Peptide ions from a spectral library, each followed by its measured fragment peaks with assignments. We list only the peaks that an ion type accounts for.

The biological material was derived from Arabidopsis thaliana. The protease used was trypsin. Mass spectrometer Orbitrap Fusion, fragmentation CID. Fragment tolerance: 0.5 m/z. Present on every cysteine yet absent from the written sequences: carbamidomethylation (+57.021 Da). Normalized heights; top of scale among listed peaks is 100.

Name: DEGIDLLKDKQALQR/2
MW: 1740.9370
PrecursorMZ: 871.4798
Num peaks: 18
487.4 13 y4
607.0 18 y10++
643.3 24 b6
743.6 93 y6
749.6 40 y13++
756.3 10 b7
814.4 100 y14++
858.5 58 y7
859.6 33 y7 isotope
862.9 41 precursor-H2O++
986.6 65 y8
987.6 39 y8 isotope
999.6 26 b9
1099.7 12 y9
1237.7 12 b11-H2O
1326.8 15 b12
1327.9 21 y11
1328.8 19 y11 isotope
P(correct): 99%

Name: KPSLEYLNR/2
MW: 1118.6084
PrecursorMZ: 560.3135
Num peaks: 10
226.1 9 b2
438.9 12 y7-H2O++
496.4 17 y8++
537.4 5 b5-H2O
551.8 100 precursor-H2O++
694.4 7 y5
807.5 7 y6
894.5 16 y7
945.5 4 b8
991.5 11 y8
P(correct): 98%